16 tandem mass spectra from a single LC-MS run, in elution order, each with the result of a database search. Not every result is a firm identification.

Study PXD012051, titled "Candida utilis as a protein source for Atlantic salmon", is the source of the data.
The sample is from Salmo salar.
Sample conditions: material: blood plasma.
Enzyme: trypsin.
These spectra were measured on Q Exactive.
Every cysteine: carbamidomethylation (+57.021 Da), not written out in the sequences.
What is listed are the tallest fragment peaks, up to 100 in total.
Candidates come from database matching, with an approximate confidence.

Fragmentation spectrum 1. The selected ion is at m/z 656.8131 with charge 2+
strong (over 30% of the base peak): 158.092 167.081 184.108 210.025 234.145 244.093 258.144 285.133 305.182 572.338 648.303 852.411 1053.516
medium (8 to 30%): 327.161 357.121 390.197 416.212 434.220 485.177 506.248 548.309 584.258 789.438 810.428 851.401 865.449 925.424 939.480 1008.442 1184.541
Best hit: QMNEIQIEASK, carrying a sodium ion in place of a proton (+21.982 Da) at an undetermined site
Assignment confidence: 0.90
Protein: Leucine-rich repeat-containing protein DDB_G0290503 isoform X1 (LOC106569441, A0ABM3CUI0)
Taxon: Salmo salar
Neutral mass: 1311.612 Da
Assignments: y2 234.15, y3 305.18, b3-NH3 357.12, y4-H2O 416.21, y4 434.22, parent-NH3²⁺ 648.30, y8 939.48, b8 1008.44, y9 1053.52

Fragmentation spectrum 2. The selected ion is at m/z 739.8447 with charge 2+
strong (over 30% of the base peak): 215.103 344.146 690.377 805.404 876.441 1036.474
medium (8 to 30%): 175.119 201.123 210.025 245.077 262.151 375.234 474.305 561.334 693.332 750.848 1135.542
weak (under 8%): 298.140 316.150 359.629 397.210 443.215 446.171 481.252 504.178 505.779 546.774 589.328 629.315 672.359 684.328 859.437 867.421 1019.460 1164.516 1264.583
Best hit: VDEVCADESVLSR
Assignment confidence: 0.99
Precursor mass error: +2.0 ppm
Matched intensity: 83%
Neutral mass: 1477.675 Da
Assignments: y1 175.12, internal LS 201.12, b2 215.10, internal DE 245.08, y2 262.15, a3 316.15, b3 344.15, y3 375.23, b4 443.22, internal VCAD 446.17, y4 474.31, internal DEVC 504.18, y5 561.33, y6 690.38, y7 805.40, y8 876.44, y9 1036.47, y10 1135.54, y11 1264.58

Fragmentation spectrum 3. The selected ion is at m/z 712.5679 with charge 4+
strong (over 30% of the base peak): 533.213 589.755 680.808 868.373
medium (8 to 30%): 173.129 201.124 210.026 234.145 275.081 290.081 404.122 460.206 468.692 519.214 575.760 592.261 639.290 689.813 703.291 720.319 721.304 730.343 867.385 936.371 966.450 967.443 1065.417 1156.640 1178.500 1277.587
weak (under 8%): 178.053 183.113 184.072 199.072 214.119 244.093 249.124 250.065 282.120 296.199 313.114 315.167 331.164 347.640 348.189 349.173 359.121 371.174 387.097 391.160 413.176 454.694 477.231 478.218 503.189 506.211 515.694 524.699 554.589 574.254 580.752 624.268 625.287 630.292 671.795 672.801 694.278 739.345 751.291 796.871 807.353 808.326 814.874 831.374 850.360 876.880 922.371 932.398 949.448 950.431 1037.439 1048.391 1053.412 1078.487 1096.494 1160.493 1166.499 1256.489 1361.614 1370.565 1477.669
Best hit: GSHSHGMGGQEIVTVNCEVFEN[Deamidated]ENSK
Assignment confidence: 0.45
Close rivals: GSHSHGMGGQEIVTVNCEVFENEN[Deamidated]SK (prob. 0.40); anything else (prob. 0.15)
These differ only in where the modification sits.
Protein: Fetuin B (fetub, A0A1S3KK24)
Taxon: Salmo salar
Neutral mass: 2846.242 Da
Assignments (first sequence): internal VT-CO 173.13, internal VT-H2O 183.11, internal VT 201.12, internal VN 214.12, y2 234.15, internal EN 244.09, internal NC 275.08, b3 282.12, internal CE 290.08, internal TVN 315.17, y3-NH3 331.16, b7²⁺ 347.64, y3 348.19, internal N[Deamidated]EN 359.12, internal NCE 404.12, b14³⁺ 460.21, b10²⁺ 468.69, y4 477.23, a5 478.22, internal VNCE 503.19, b5 506.21, b11-NH3²⁺ 524.70, b11²⁺ 533.21, y5-H2O 574.25, b12-H2O²⁺ 580.75, b12²⁺ 589.76, y5 592.26, b13-H2O²⁺ 630.29, b13²⁺ 639.29, b14-H2O²⁺ 680.81, b14²⁺ 689.81, b7 694.28, y6-H2O 703.29, y6 721.30, b15-H2O²⁺ 730.34, b15²⁺ 739.35, b8 751.29, b9 808.33, y7-H2O 850.36, b17-H2O²⁺ 867.39, y7 868.37, b18-NH3²⁺ 932.40, b10 936.37, y8 967.44, b11-NH3 1048.39, b11 1065.42, y9-H2O 1078.49, y9 1096.49, b12-H2O 1160.49, b12 1178.50, y10 1256.49, b13 1277.59, b14-NH3 1361.61, y11 1370.57, b15 1477.67

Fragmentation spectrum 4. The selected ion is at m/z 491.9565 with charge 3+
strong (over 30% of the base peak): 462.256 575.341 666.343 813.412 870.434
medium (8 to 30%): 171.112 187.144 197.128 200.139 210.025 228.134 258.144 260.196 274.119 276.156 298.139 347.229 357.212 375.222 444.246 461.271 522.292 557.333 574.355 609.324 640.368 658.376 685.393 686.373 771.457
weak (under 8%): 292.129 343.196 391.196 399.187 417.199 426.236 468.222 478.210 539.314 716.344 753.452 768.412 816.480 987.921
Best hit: KLDSITLQIN[Deamidated]SLK
Assignment confidence: 0.98
Precursor mass error: +1.8 ppm
Matched intensity: 39%
Protein: EGF-like domain-containing protein (LOC106606371, A0A1S3S0Q1)
Taxon: Salmo salar
Neutral mass: 1472.848 Da
Assignments: y2 260.20, y6-H2O²⁺ 343.20, y3 347.23, b3 357.21, internal DSIT 417.20, b4-H2O 426.24, b4 444.25, y4 462.26, b5-H2O 539.31, b5 557.33, y5 575.34, b6-H2O 640.37, b6 658.38, y6-H2O 685.39, y6-NH3 686.37, b7-H2O 753.45, b7 771.46, y7 816.48

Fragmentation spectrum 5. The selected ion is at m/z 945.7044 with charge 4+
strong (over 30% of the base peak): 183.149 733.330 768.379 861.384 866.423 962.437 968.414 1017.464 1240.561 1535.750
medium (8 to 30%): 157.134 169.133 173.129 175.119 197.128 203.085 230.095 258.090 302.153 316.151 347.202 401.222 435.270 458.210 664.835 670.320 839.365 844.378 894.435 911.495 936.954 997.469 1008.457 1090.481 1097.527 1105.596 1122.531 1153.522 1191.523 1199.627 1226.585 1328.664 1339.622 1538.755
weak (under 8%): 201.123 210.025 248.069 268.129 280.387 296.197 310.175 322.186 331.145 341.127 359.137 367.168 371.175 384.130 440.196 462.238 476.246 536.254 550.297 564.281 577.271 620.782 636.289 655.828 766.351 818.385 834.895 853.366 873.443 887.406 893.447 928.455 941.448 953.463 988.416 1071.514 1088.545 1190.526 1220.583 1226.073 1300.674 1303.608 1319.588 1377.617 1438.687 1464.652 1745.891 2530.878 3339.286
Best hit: unidentified
Neutral mass: 3778.788 Da

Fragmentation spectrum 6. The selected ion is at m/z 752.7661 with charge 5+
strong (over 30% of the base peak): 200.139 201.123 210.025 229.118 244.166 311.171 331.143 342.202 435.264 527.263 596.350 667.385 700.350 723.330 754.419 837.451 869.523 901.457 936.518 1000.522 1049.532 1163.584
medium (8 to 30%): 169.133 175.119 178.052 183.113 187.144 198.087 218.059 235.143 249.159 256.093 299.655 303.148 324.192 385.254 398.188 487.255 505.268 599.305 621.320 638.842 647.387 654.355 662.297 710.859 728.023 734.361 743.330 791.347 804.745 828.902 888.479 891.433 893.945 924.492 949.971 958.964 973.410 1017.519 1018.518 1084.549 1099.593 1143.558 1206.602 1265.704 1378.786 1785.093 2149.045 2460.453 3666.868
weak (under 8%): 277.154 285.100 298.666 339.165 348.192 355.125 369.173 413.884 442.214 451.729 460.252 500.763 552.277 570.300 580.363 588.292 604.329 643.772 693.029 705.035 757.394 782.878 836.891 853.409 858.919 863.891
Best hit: CGIPVASQCIDGTLSTPECFKEPGKM[Oxidation]EYTLKPK at M+2
Assignment confidence: 0.55
Close rivals: CGIPVASQCIDGTLSTPECFKEP[Oxidation]GKMEYTLKPK at M+2 (prob. 0.35)
These differ only in where the modification sits.
Protein: Beta-2-glycoprotein 1 (LOC106585643, A0A1S3PIP9)
Taxon: Salmo salar
Neutral mass: 3758.794 Da (M+2 peak)
Assignments (first sequence): b2 218.06, y2 244.17, a3 303.15, b3 331.14, b5 527.26, y11²⁺ 654.36, y23³⁺ 891.43, b9 973.41, y17-CH4SO²⁺ 1017.52, y17²⁺ 1049.53, y19²⁺ 1143.56

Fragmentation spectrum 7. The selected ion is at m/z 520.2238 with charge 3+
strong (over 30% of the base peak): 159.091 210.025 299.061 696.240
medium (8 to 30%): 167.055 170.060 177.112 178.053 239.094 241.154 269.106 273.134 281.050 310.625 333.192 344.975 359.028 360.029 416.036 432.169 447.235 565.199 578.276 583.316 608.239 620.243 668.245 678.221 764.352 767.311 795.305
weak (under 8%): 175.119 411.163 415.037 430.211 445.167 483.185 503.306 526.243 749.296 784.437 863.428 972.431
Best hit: HGTDD[Dehydrated]GMVWMNWK
Assignment confidence: 0.75
Close rivals: HGTD[Dehydrated]DGMVWMNWK (prob. 0.10); anything else (prob. 0.15)
These differ only in where the modification sits.
Neutral mass: 1557.650 Da
Assignments (first sequence): immonium W 159.09, y2 333.19, b4 411.16, y3-NH3 430.21, internal WMN 432.17, y3 447.24, y8²⁺ 526.24, b6 565.20, y4 578.28, a7 668.25, b7-H2O 678.22, b7 696.24, y5 764.35, a8 767.31, b8 795.31, y6 863.43

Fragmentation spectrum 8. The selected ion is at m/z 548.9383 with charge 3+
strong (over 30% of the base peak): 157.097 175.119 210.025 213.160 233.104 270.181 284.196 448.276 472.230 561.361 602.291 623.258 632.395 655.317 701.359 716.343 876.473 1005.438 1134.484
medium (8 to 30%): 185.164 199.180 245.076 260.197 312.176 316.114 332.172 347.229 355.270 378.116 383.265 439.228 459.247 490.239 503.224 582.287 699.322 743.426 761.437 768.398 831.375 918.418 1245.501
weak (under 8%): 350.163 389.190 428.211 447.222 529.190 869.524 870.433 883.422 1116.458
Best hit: [Carbamyl]-ILLQESSDQEFHR
Assignment confidence: 0.90
Precursor mass error: +1.7 ppm
Matched intensity: 32%
Neutral mass: 1643.793 Da
Assignments: b1 157.10, y1 175.12, b2 270.18, y2 312.18, y5-NH3²⁺ 350.16, a3 355.27, b3 383.27, y3 459.25, y8²⁺ 503.22, y10-NH3²⁺ 623.26, y5-NH3 699.32, y5 716.34, y6 831.38, y8 1005.44, y9 1134.48, y10-NH3 1245.50

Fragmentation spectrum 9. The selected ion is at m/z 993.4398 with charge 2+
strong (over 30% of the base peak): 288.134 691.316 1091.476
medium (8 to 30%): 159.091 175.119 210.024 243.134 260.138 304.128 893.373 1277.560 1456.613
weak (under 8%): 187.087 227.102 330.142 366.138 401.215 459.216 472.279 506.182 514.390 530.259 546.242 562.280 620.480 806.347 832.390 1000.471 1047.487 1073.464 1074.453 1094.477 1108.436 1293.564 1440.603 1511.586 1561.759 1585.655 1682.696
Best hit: TWIEYW[Oxidation]PTSDECNIR
Assignment confidence: 0.70
Close rivals: anything else (prob. 0.30)
Neutral mass: 1984.865 Da
Assignments: immonium W 159.09, y1 175.12, internal IE 243.13, a2 260.14, b2 288.13, b3 401.22, b4 530.26, y9²⁺ 546.24, y4 562.28, y5 691.32, y6 806.35, y7 893.37, y9-H2O 1073.46, y9-NH3 1074.45, y9 1091.48, y11 1456.61, y12 1585.66

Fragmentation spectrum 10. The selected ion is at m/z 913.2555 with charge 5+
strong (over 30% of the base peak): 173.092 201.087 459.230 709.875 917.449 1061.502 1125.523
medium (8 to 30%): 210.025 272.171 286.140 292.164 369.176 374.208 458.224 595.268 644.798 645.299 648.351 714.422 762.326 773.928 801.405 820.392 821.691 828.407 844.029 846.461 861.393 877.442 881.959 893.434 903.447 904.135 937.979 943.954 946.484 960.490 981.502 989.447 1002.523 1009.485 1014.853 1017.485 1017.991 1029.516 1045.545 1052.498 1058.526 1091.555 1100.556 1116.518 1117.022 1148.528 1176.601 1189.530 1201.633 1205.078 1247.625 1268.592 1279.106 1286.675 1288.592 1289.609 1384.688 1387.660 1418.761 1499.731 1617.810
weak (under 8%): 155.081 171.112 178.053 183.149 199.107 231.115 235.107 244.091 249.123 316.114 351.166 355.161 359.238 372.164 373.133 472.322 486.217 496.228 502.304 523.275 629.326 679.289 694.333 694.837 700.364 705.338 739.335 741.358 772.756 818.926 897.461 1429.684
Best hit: AEFGGYHVAEQVVMVSFHSGYIFIQ[Deamidated]TDKPLYKPGDTVLCR at M+2
Assignment confidence: 0.45
Close rivals: AEFGGYHVAEQVVMVSFHSGYIFIQTDKPLYKPGDTVLCR at M+3 (prob. 0.45)
The 1 Da shift has two readings: isotope or deamidation.
Protein: Venom factor isoform X1 (LOC106592053, A0ABM3DZ83)
Taxon: Salmo salar
Neutral mass: 4561.241 Da (M+2 peak)
Assignments (first sequence): internal PG 155.08, internal VA 171.11, a2 173.09, b2 201.09, internal VM 231.12, internal SF 235.11, internal YK 292.16, internal SFH 372.16, internal PLY 374.21, y8²⁺ 459.23, internal KPLY 502.30, y9²⁺ 523.28, b11²⁺ 595.27, b12²⁺ 644.80, b12²⁺+i 645.30, y5 648.35, b13²⁺ 694.33, b13²⁺+i 694.84, y12²⁺ 709.88, b7 762.33, y13²⁺ 773.93, y7 820.39, b8 861.39, y15²⁺ 881.96, y8 917.45, y16-NH3²⁺ 937.98, y16²⁺ 946.48, y26³⁺ 1014.85, y9 1045.55, y27³⁺ 1058.53, y28³⁺ 1091.56, b21²⁺ 1148.53, b11 1189.53, b22²⁺ 1205.08, b33³⁺ 1247.63, y22²⁺ 1286.68, b12 1288.59, b13 1387.66, y12 1418.76

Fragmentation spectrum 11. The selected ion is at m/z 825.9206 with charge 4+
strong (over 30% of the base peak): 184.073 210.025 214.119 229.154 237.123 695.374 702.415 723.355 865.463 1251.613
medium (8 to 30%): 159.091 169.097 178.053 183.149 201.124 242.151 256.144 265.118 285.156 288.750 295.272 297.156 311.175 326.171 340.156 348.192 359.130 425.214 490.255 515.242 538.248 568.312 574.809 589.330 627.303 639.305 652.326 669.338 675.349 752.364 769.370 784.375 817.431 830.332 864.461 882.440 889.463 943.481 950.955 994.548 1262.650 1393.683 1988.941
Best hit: VNPIDETLPAQNIDIQQM[Oxidation]GGPWYLVNAASK at M+2
Assignment confidence: 0.75
Close rivals: VNPIDETLP[Oxidation]AQNIDIQQMGGPWYLVNAASK at M+2 (prob. 0.10); anything else (prob. 0.15)
These differ only in where the modification sits.
Protein: Complement component C8 gamma chain (CO8G, B9EM38)
Taxon: Salmo salar
Neutral mass: 3299.653 Da (M+2 peak)
Assignments (first sequence): immonium W 159.09, b2 214.12, y5-NH3²⁺ 237.12, internal VNA 285.16, internal PAQ 297.16, b3 311.18, internal PID 326.17, y5 490.26, y10²⁺ 574.81, y6 589.33, internal PAQNID 639.31, y7 702.42, b7 769.37, y12 1262.65

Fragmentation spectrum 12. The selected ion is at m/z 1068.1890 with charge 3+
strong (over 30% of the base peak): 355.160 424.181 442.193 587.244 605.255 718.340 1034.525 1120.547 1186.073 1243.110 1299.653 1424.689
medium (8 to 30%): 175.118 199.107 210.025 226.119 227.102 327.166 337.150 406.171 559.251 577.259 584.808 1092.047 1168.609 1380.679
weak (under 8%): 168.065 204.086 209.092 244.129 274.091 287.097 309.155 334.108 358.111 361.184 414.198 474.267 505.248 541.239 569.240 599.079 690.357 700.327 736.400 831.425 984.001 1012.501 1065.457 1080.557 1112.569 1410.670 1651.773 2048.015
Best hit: GDPGNPGLPGFSGPKGPSGPAGPVGPEGKQGMSGR at M+2
Assignment confidence: 0.55
Close rivals: GDPGN[Deamidated]PGLPGFSGPKGPSGPAGPVGPEGKQGMSGR at M+1 (prob. 0.05); anything else (prob. 0.40)
The 1 Da shift has two readings: isotope or deamidation.
Neutral mass: 3201.545 Da (M+2 peak)
Assignments (first sequence): y1 175.12, b16²⁺ 718.34, y13 1299.65, y30²⁺ 1380.68, y15-NH3 1410.67, y18-NH3 1651.77, y22 2048.02

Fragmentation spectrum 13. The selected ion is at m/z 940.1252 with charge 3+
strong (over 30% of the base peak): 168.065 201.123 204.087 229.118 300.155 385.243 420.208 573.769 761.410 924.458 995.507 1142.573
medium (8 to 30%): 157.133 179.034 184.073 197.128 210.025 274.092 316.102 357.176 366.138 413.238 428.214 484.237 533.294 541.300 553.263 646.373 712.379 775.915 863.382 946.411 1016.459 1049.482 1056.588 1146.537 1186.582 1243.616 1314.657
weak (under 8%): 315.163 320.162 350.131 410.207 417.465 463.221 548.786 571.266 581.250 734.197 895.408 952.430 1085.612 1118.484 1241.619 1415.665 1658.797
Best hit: ALDIQPTGEVSEYTATFAYDLLSEGK
Assignment confidence: 0.90
Precursor mass error: -2.1 ppm
Matched intensity: 57%
Protein: Apolipoprotein B-100 (LOC106571178, A0A1S3M854)
Taxon: Salmo salar
Neutral mass: 2817.354 Da
Assignments: a2 157.13, internal LS 201.12, internal LD 229.12, b3 300.16, y3-H2O 315.16, internal ATF 320.16, internal DIQ 357.18, a4 385.24, b4 413.24, y4 420.21, internal AYDL 463.22, internal PTGEV 484.24, y5 533.29, b5 541.30, y6 646.37, y7 761.41, y8 924.46, y9 995.51, y10 1142.57, y11 1243.62, y12 1314.66, b16-H2O 1658.80

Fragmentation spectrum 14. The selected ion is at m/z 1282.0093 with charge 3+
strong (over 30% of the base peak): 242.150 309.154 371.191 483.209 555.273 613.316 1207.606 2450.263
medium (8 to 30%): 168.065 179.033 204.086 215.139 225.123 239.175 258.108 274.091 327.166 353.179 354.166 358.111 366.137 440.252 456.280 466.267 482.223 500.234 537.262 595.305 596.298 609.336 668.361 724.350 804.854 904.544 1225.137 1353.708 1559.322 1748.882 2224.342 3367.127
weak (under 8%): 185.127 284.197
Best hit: IQEIEIPTQLDIPEFTILGFHTVPATTISFDDIK at M+2
Assignment confidence: 0.40
Close rivals: IQEIEIPTQ[Deamidated]LDIPEFTILGFHTVPATTISFDDIK at M+1 (prob. 0.15); anything else (prob. 0.45)
The 1 Da shift has two readings: isotope or deamidation.
Neutral mass: 3843.006 Da (M+2 peak)
Assignments (first sequence): internal TI 215.14, b2-NH3 225.12, b2 242.15, internal QE 258.11, internal ILG 284.20, internal PTQ-H2O 309.15, internal PTQ 327.17, b3-H2O 353.18, b3-NH3 354.17, b3 371.19, internal IPTQ 440.25, b4-H2O 466.27, internal QEIE 500.23, internal PTQLD 555.27, b5-H2O 595.31, b5-NH3 596.30, b5 613.32, internal PTQLDI 668.36, y6 724.35, y11 1207.61, y22²⁺ 1225.14, y16 1748.88

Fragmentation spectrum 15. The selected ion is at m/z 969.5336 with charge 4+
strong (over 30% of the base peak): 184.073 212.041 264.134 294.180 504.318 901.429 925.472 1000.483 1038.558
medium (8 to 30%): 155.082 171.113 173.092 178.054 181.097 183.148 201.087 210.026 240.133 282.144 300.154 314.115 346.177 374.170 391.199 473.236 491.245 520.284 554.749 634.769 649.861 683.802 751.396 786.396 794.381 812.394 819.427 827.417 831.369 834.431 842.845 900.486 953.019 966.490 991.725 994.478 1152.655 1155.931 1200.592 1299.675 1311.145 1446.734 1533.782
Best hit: QYVVLQAQFPDRLLEKVVLVSFQSGYIFIQTDK at M+3
Assignment confidence: 0.55
Close rivals: anything else (prob. 0.45)
Neutral mass: 3874.105 Da (M+3 peak)
Assignments: y3-H2O²⁺ 173.09, a2 264.13, b3-NH3 374.17, b3 391.20, b4-NH3 473.24, y4 491.25, y6 751.40, y11 1299.68, y12 1446.73, y13 1533.78

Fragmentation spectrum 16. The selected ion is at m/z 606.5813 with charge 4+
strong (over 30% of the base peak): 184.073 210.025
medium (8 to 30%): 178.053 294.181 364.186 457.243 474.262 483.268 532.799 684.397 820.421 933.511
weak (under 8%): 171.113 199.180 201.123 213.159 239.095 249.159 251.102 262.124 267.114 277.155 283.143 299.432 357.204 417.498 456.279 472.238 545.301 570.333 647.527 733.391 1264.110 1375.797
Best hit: LVKDLDPTTVMYLLSYIYFK at M+1
Assignment confidence: 0.90
Matched intensity: 39%
Neutral mass: 2422.296 Da (M+1 peak)
Assignments: b2 213.16, y2-NH3 277.16, y2 294.18, internal LSY 364.19, b4 456.28, y3 457.24, internal KDLD 472.24, b9-H2O²⁺ 483.27, b10-H2O²⁺ 532.80, y4 570.33, b6 684.40, y5 733.39, y6 820.42, y7 933.51